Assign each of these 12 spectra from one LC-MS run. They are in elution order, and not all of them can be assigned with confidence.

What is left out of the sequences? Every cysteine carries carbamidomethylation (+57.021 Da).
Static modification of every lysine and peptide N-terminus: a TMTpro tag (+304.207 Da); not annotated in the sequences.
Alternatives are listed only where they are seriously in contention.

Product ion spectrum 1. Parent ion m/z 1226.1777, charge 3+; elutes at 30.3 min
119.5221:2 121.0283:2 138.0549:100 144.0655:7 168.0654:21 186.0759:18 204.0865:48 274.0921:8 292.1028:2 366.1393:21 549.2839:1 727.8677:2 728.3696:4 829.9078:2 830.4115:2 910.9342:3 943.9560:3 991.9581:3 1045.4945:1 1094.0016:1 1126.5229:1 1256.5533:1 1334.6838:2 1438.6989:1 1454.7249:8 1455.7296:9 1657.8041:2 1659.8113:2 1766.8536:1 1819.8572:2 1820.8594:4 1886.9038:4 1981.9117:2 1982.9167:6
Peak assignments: nothing assigned
Best candidate: no peptide assigned
Observed mass: 3675.511 Da

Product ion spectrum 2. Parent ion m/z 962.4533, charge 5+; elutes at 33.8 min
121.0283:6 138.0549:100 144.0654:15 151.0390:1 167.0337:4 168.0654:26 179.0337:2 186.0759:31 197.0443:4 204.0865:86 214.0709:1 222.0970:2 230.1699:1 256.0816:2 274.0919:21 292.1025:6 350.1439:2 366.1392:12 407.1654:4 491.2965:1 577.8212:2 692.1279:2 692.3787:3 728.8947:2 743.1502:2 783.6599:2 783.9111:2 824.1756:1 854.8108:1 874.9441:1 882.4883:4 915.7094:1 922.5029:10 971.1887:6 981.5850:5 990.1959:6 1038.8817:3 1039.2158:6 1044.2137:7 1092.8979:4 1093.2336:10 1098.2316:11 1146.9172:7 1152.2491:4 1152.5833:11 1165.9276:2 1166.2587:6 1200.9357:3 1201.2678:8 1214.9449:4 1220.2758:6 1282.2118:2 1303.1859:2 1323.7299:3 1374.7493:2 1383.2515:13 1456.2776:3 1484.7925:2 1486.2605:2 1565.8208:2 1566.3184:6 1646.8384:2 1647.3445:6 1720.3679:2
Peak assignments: nothing assigned
Best candidate: no reliable match
Observed mass: 4807.230 Da

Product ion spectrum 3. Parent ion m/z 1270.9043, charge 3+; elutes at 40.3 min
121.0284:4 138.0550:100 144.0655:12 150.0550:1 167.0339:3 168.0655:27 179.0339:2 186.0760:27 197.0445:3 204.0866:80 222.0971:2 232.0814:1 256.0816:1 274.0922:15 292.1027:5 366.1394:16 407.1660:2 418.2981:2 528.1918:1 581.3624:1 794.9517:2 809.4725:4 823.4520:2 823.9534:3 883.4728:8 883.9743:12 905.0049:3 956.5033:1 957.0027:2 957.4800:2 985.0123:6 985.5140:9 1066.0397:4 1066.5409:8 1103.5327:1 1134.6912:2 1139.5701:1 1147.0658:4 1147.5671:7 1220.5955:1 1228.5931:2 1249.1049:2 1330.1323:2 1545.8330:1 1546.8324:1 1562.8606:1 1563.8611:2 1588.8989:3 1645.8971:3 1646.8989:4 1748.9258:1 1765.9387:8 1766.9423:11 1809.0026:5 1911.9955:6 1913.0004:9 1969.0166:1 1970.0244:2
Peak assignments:
- b1, 418.30
- b2, 581.36
- b4, 809.47
- HexNAc fragment, 138.06
- HexNAc fragment, 144.07
- HexNAc-2H2O, 168.07
- HexNAc-H2O, 186.08
- HexNAc, 204.09
- NeuAc-H2O, 274.09
- NeuAc, 292.10
- HexHexNAc, 366.14
- Hex2HexNAc, 528.19
- Y1++, 883.47
- Y1+Fuc++, 956.50
- Y2++, 985.01
- Y3++, 1066.04
- Y4++, 1147.07
- Y0, 1562.86
- Y1, 1765.94
- Y1+Fuc, 1912.00
- Y2, 1969.02
- Y1++ iso1, 883.97
- Y1+Fuc++ iso1, 957.00
- Y2++ iso1, 985.51
- Y3++ iso1, 1066.54
- Y4++ iso1, 1147.57
- Y0 iso1, 1563.86
- Y1 iso1, 1766.94
- Y1+Fuc iso1, 1913.00
- Y2 iso1, 1970.02
Best candidate: LYLDHNNLTR with an N-glycan of about 2247 Da, composition not settled, taking the precursor as the M+1 isotope peak (prob. 0.90)
Observed mass: 3809.691 Da

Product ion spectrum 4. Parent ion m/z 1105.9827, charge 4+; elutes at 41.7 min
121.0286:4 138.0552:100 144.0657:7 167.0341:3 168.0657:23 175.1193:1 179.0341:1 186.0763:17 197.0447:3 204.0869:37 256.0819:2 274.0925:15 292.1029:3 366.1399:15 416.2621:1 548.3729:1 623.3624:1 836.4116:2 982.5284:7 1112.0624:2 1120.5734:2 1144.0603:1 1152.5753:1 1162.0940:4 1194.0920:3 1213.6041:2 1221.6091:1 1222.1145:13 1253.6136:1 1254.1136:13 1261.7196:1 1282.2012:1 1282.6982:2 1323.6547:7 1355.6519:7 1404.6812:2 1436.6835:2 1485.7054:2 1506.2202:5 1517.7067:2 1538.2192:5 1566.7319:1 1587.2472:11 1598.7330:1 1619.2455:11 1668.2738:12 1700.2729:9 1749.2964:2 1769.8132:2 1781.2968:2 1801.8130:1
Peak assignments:
- y1, 175.12
- y3, 416.26
- b6, 982.53
- b8, 1213.60
- y15-NH3, 1769.81
- HexNAc fragment, 138.06
- HexNAc fragment, 144.07
- HexNAc-2H2O, 168.07
- HexNAc-H2O, 186.08
- HexNAc, 204.09
- NeuAc-H2O, 274.09
- NeuAc, 292.10
- HexHexNAc, 366.14
- Y1+++, 836.41
- Y0++, 1152.58
- Y1++, 1254.11
- Y2++, 1355.65
- Y3++, 1436.68
- Y4++, 1517.71
- Y5++, 1598.73
Best candidate: RGTFTDCALAN[Glycan:HexNAc5Hex5NeuAc1]M[Oxidation]TEQIR (prob. 0.90)
Share of listed intensity explained: 69% | Observed mass: 4419.902 Da | Order not shown by the fragments: R1-D6, C7-A8, L9-E14, Q15-I16

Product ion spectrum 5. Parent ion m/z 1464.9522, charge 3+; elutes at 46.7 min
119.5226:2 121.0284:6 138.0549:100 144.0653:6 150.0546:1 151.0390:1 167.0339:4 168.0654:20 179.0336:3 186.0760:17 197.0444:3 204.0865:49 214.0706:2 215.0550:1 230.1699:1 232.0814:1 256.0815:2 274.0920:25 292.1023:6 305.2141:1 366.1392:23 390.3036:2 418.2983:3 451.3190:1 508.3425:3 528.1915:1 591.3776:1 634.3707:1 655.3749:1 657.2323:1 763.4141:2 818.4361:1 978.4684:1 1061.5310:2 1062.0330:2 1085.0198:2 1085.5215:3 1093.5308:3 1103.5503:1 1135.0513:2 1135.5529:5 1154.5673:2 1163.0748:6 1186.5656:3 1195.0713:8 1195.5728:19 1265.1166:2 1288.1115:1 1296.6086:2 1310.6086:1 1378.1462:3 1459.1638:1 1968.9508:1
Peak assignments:
- y1, 451.32
- y2, 508.34
- y3, 655.37
- y4, 818.44
- y5, 978.47
- b1, 418.30
- b3, 634.37
- b4, 763.41
- y3-CH4SO, 591.38
- a1, 390.30
- HexNAc fragment, 138.05
- HexNAc fragment, 144.07
- HexNAc-2H2O, 168.07
- HexNAc-H2O, 186.08
- HexNAc, 204.09
- NeuAc-H2O, 274.09
- NeuAc, 292.10
- HexHexNAc, 366.14
- Hex2HexNAc, 528.19
- HexHexNAcNeuAc, 657.23
- Y0++, 1093.53
- Y1++, 1195.07
- Y2++, 1296.61
- tag ion, 305.21
- Y1++ iso1, 1195.57
Best candidate: ISEEN[Glycan:HexNAc4Hex5NeuAc2]ETTCYM[Oxidation]GK as its M+2 isotope (prob. 0.90)
Share of listed intensity explained: 82% | Observed mass: 4391.835 Da (M+2 peak) | Order not shown by the fragments: S2-E3, N5-T8

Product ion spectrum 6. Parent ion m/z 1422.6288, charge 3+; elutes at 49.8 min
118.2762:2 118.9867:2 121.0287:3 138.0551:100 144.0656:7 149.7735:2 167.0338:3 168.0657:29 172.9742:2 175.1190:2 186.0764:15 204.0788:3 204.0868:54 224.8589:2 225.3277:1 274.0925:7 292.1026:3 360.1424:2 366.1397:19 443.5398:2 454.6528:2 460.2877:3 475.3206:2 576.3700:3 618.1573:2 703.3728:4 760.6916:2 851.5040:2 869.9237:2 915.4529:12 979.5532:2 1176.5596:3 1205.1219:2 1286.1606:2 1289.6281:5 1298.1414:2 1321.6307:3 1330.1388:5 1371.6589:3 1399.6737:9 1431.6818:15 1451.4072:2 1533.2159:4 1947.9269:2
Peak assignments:
- y1, 175.12
- y4, 460.29
- y6, 703.37
- y8, 915.45
- b2, 475.32
- b3, 576.37
- b6, 979.55
- HexNAc fragment, 138.06
- HexNAc fragment, 144.07
- HexNAc-2H2O, 168.07
- HexNAc-H2O, 186.08
- HexNAc, 204.09
- HexHexNAc, 366.14
- Y0++, 1330.14
- Y1++, 1431.68
- Y2++, 1533.22
Best candidate: GLTFQQNASSM[Oxidation]CVPDQDTAIR, glycosylated (about 1607 Da of glycan, composition uncertain) (prob. 0.90)
Observed mass: 4264.865 Da

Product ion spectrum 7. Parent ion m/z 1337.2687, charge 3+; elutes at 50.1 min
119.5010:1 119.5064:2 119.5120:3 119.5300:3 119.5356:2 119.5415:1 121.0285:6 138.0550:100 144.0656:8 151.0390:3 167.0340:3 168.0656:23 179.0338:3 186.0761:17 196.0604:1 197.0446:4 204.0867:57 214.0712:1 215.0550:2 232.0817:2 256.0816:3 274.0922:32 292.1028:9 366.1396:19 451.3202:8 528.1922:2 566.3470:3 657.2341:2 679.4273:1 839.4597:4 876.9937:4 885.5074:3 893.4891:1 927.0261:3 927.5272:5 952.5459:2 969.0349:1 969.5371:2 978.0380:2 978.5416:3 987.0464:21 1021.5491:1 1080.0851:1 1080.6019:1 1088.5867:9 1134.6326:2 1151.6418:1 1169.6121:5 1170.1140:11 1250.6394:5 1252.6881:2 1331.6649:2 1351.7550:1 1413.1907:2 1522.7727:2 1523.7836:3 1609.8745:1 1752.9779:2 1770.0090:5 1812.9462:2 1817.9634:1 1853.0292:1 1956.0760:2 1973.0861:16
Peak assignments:
- y1, 451.32
- y2, 566.35
- y3, 679.43
- y4, 839.46
- y5, 952.55
- y6, 1080.60
- y7, 1151.64
- y8, 1252.69
- y9, 1351.76
- HexNAc fragment, 138.06
- HexNAc fragment, 144.07
- HexNAc-2H2O, 168.07
- HexNAc-H2O, 186.08
- HexNAc, 204.09
- NeuAc-H2O, 274.09
- NeuAc, 292.10
- HexHexNAc, 366.14
- Hex2HexNAc, 528.19
- HexHexNAcNeuAc, 657.23
- Y0++, 885.51
- Y1++, 987.05
- Y2++, 1088.59
- Y3++, 1169.61
- Y4++, 1250.64
- Y5++, 1331.66
- Y0, 1770.01
- Y1, 1973.09
- Y3++ iso1, 1170.11
Best candidate: N[Glycan:HexNAc4Hex7NeuAc1]VTAQICIDK as its M+2 isotope (prob. 0.90)
Share of listed intensity explained: 82% | Observed mass: 4008.784 Da (M+2 peak) | Order not shown by the fragments: none

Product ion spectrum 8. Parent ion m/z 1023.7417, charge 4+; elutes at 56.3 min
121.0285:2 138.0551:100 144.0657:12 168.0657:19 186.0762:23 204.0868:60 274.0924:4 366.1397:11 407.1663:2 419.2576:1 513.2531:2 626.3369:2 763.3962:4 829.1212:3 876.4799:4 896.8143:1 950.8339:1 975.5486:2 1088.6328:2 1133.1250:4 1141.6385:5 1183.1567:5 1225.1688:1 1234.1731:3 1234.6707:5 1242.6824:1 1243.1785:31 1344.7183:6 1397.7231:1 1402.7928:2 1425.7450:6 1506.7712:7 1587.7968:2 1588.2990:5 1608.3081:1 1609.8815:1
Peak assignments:
- y4, 513.25
- y5, 626.34
- y6, 763.40
- y7, 876.48
- y8, 975.55
- y9, 1088.63
- y12, 1402.79
- b1, 419.26
- HexNAc fragment, 138.06
- HexNAc fragment, 144.07
- HexNAc-2H2O, 168.07
- HexNAc-H2O, 186.08
- HexNAc, 204.09
- HexHexNAc, 366.14
- Y1+++, 829.12
- Y2+++, 896.81
- Y3+++, 950.83
- Y0++, 1141.64
- Y1++, 1243.18
- Y2++, 1344.72
- Y3++, 1425.75
- Y4++, 1506.77
- Y5++, 1587.80
- Y5++ iso1, 1588.30
Best candidate: NSFNISNLLVLHLSHNR with an N-glycan of about 1810 Da, composition not settled (prob. 0.90)
Observed mass: 4090.938 Da

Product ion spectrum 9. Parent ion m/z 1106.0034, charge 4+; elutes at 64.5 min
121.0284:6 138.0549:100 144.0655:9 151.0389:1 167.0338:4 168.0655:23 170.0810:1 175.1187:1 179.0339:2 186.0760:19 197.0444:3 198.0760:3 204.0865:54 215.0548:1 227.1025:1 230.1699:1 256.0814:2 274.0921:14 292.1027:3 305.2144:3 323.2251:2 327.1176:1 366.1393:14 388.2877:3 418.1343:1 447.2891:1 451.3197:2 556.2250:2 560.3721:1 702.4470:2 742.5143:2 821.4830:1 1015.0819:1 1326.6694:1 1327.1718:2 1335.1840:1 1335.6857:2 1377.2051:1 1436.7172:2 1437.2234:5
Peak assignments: nothing assigned
Best candidate: none found
Observed mass: 4419.984 Da

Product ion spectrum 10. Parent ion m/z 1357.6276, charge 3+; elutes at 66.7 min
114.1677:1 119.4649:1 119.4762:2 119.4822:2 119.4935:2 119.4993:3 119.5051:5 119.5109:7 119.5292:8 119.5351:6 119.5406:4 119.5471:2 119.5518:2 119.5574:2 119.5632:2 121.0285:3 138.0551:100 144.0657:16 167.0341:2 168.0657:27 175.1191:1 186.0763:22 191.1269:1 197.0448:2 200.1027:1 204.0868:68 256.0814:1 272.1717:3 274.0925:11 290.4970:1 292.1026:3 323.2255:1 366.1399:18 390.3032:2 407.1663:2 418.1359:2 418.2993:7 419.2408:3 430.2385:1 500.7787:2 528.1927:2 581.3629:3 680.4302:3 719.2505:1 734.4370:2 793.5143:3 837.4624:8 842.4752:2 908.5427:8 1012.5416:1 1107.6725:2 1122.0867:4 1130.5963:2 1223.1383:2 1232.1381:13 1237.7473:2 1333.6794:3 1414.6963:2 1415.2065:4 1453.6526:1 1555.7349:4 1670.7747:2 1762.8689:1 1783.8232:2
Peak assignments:
- y1, 175.12
- y2, 272.17
- y3, 419.24
- y7, 837.46
- b1, 418.30
- b2, 581.36
- b3, 680.43
- b4, 793.51
- b5, 908.54
- a1, 390.30
- HexNAc fragment, 138.06
- HexNAc fragment, 144.07
- HexNAc-2H2O, 168.07
- HexNAc-H2O, 186.08
- HexNAc, 204.09
- HexHexNAc, 366.14
- Hex2HexNAc, 528.19
- Y0++, 1130.60
- Y1++, 1232.14
- Y2++, 1333.68
- Y3++, 1414.70
- Y3++ iso1, 1415.21
Best candidate: IYVLDGTQNDTAFVFPR plus an N-glycan near 1810 Da; its composition is open, taking the precursor as the M+1 isotope peak (prob. 0.90)
Observed mass: 4069.861 Da

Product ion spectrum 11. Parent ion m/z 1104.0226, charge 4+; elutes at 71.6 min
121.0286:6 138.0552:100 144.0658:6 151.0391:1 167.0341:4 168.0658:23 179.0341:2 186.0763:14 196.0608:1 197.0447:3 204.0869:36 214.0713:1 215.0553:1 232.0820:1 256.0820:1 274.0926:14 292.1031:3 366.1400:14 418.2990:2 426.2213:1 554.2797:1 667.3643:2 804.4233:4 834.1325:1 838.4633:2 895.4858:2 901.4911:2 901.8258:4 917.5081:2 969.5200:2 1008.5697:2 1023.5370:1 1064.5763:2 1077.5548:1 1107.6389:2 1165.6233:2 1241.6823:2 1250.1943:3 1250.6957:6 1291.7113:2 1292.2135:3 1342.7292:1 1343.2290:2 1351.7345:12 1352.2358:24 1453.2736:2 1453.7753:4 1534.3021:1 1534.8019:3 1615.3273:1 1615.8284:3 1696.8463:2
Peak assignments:
- y3, 426.22
- y4, 554.28
- y5, 667.36
- y6, 804.42
- y7, 917.51
- y8, 1064.58
- y9, 1165.62
- y16++, 969.52
- b1, 418.30
- b5, 838.46
- b6, 895.49
- b7, 1008.57
- b8, 1107.64
- HexNAc fragment, 138.06
- HexNAc fragment, 144.07
- HexNAc-2H2O, 168.07
- HexNAc-H2O, 186.08
- HexNAc, 204.09
- NeuAc-H2O, 274.09
- NeuAc, 292.10
- HexHexNAc, 366.14
- Y1+++, 901.49
- Y0++, 1250.19
- Y1++, 1351.73
- Y2++, 1453.27
- Y3++, 1534.30
- Y4++, 1615.33
- Y1+++ iso1, 901.83
- Y0++ iso1, 1250.70
- Y1++ iso1, 1352.24
- Y2++ iso1, 1453.78
- Y3++ iso1, 1534.80
- Y4++ iso1, 1615.83
Best candidate: LGSFEGLVN[Glycan:HexNAc4Hex5NeuAc1]LTFIHLQHNR (prob. 0.90)
Share of listed intensity explained: 88% | Observed mass: 4412.061 Da | Order not shown by the fragments: G2-S3, F4-E5, N9-L10, H17-R19

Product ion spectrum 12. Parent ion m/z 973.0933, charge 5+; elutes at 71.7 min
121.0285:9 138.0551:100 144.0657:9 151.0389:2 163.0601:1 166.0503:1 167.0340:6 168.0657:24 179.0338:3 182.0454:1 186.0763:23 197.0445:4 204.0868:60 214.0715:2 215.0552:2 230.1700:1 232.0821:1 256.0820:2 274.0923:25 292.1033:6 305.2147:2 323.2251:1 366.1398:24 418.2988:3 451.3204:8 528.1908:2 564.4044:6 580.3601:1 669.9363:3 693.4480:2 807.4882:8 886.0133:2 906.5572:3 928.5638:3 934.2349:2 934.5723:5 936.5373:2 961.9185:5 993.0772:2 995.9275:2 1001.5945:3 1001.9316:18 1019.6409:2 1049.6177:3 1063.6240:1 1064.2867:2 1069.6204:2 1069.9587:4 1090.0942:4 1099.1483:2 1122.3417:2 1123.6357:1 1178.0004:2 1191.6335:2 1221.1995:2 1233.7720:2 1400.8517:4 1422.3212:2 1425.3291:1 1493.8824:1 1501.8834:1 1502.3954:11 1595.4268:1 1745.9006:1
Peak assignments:
- y1, 451.32
- y2, 564.40
- y3, 693.45
- y4, 807.49
- y5, 906.56
- y6, 1019.64
- y8, 1233.77
- b1, 418.30
- b6++, 669.94
- HexNAc fragment, 138.06
- HexNAc fragment, 144.07
- HexNAc-2H2O, 168.07
- HexNAc-H2O, 186.08
- HexNAc, 204.09
- HexHexNAc, 366.14
- Hex2HexNAc, 528.19
- Y0+++, 934.23
- Y1+++, 1001.93
- Y2+++, 1069.62
- Y3+++, 1123.64
- Y0++, 1400.85
- Y1++, 1502.40
- tag ion, 305.21
- Y0+++ iso1, 934.57
- Y2+++ iso1, 1069.96
Best candidate: IFLKEVNDTLLVNELK with an N-glycan of about 2061 Da, composition not settled (prob. 0.90)
Observed mass: 4860.430 Da

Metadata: Source organism: Homo sapiens. Glycoproteomic profiling of human aortic valve leaflets to study extracellular matrix and proteoglycan (hyalectan) remodeling in calcific aortic valve disease. Control valves from transplant donors were compared with noncalcified and calcified regions of diseased valves, multiplexed by TMTpro labelling with a pooled reference channel. Conditions of this sample: material: aortic valve leaflet; extract: guanidine HCl extract, glycopeptide enriched (HILIC-Z); multiplexed groups: control valve, noncalcified and calcified regions of diseased valve, pooled reference. The proteins had been digested by trypsin. The instrument was Orbitrap Ascend, and the fragmentation method was HCD.